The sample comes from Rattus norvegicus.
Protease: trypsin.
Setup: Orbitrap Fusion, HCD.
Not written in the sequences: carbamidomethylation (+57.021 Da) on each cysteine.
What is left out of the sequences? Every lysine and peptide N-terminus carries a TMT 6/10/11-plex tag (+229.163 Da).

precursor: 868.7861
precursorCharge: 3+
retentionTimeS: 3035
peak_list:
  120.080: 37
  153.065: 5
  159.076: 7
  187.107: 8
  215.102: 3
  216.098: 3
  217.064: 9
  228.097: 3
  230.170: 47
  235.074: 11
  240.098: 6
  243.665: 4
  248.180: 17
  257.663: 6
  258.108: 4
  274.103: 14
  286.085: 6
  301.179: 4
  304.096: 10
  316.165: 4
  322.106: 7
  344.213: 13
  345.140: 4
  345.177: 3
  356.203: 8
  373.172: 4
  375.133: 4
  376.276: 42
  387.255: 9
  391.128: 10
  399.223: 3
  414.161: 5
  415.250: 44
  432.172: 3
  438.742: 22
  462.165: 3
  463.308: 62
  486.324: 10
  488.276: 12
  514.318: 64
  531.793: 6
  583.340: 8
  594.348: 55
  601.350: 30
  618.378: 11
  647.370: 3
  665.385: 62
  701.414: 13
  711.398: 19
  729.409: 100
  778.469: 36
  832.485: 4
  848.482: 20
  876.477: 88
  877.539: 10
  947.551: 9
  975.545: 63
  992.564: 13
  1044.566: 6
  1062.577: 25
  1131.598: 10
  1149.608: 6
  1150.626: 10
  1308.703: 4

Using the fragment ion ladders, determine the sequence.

Taking the precursor at m/z 868.7861 with its charge of 3+, we get a neutral mass of 2603.336 Da.

y ladder, read from the C-terminal end, beginning with water plus a proton (19.018):
y1 376.276: +357.258 = K(+229.16)
y2 463.308: +87.032 = S
y3 594.348: +131.040 = M
y4 665.385: +71.037 = A
y5 778.469: +113.084 = L/I
y6 877.539: +99.070 = V
y7 992.564: +115.025 = D
y9 1150.626: +158.062 = possibly A + S, or G + T (order not shown)
y11 1308.703: +158.077 = possibly A + S, or G + T (order not shown)
From the end of the y ladder to the whole peptide (MH+): 1295.64 = an unresolved gap

b ladder from the N-terminus, baseline proton = 1.007:
b1 344.213: +343.206 = N with the terminal +229.16
b2 415.250: +71.037 = A
b3 514.318: +99.068 = V
b4 601.350: +87.032 = S
b5 729.409: +128.059 = Q
b6 876.477: +147.068 = F
b7 975.545: +99.068 = V
b8 1062.577: +87.032 = S
b9 1149.608: +87.031 = S

b 1149.608 plus y 1308.703 differs from the neutral mass plus two protons by 147.04 = M(+15.99)

Putting the steps together: NAVSQFVSSM(ox)<158.077><158.062>DVLAMSK. This is not a full sequence. Leu and Ile weigh the same, so both are written L.

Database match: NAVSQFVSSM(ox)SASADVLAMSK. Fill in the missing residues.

158.077 = SA (calculated 158.069)
158.062 = SA (calculated 158.069)
Its calculated mass is 2603.334 Da, and the precursor gives 2603.336.

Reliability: 0.99
Ion assignments: 120.080 imm. F; 159.076 internal-SA; 187.107 internal-VS; 215.102 internal-DV; 216.098 internal-SQ; 217.064 internal-SM(ox)-H2O; 230.170 intact tag; 235.074 internal-SM(ox); 274.103 internal-SAD; 304.096 internal-SSM(ox)-H2O; 322.106 internal-SSM(ox); 344.213 b1; 345.140 internal-ASAD; 373.172 internal-SADV; 376.276 y1; 387.255 a2; 399.223 internal-ADVL; 415.250 b2; 463.308 y2; 486.324 a3; 488.276 y7-NH3^2; 514.318 b3; 583.340 b4-H2O; 594.348 y3; 601.350 b4; 647.370 y4-H2O; 665.385 y4; 701.414 a5; 711.398 b5-H2O; 729.409 b5; 778.469 y5; 848.482 a6; 876.477 b6; 877.539 y6; 947.551 a7; 975.545 b7; 992.564 y7; 1044.566 b8-H2O; 1062.577 b8; 1131.598 b9-H2O; 1149.608 b9; 1150.626 y9; 1308.703 y11